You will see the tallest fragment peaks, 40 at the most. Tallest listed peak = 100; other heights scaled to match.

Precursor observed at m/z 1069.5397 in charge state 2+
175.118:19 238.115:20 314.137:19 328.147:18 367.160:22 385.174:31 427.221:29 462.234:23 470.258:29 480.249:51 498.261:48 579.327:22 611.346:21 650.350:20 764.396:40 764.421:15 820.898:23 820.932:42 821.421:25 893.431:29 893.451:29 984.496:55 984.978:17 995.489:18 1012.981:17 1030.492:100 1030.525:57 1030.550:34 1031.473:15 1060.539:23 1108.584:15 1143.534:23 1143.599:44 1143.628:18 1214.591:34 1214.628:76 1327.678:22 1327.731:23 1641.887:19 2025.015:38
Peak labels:
ion	m/z
y_1	175.118
y_5	579.327
y_6	650.350
y_7	764.396
y_8	893.451
y_9	1030.492
y_10	1143.599
y_11	1214.628
y_12	1327.731
y_15 2+	820.932
y_18 2+	984.496
y_19	2025.015
y_19 2+	1012.981
b_5	498.261
b_10	995.489
b_11	1108.584
b_5-H2O	480.249
a_5	470.258
prec-H2O 2+	1060.539
internal EPS	314.137
internal PTE	328.147
internal GPTE	385.174
internal PSEL	427.221
internal PSELAI	611.346
y_15 2+ M+1	821.421
Possible identities: {"IGPTEPSELAIHENAYGLAR": "almost certain"}
Explained intensity: 70%
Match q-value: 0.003
Neutral mass: 2137.065 Da
Order taken from the database: P3-E5, P6-E8, Y16-A19

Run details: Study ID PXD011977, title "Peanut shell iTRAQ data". The material is from Arachis hypogaea. Sample details: run type: fraction series; material: shell; extract: high-pH reversed-phase peptide fraction; itraq channels: mixed treatment conditions. Peptides were produced with trypsin as the protease. Measured on TripleTOF 5600.